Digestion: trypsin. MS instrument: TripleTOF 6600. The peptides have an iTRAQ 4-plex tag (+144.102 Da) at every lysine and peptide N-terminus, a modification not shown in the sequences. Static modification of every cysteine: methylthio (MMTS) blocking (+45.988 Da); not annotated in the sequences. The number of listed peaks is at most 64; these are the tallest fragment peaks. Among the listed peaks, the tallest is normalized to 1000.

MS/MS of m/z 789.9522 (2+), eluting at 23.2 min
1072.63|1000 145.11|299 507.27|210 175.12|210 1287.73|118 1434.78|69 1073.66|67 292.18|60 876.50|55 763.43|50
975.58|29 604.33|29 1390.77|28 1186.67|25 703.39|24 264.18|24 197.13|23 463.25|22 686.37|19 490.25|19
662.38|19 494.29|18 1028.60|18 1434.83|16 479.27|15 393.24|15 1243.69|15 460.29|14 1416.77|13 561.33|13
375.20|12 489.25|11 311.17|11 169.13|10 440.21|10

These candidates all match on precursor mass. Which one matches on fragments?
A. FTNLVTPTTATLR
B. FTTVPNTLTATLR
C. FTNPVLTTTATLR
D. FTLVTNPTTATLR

It is C, FTNPVLTTTATLR.

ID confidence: confident
Peak assignments: 145.11 cleaved tag | 169.13 internal-PV-28 | 175.12 y1 | 197.13 internal-PV | 264.18 a1 | 292.18 b1 | 311.17 internal-NPV | 375.20 b2-18 | 460.29 y4 | 479.27 a3 | 489.25 b3-18 | 490.25 b3-17 | 507.27 b3 | 561.33 y5 | 604.33 b4 | 662.38 y6 | 686.37 b5-17 | 703.39 b5 | 763.43 y7 | 876.50 y8 | 975.58 y9 | 1072.63 y10 | 1186.67 y11 | 1287.73 y12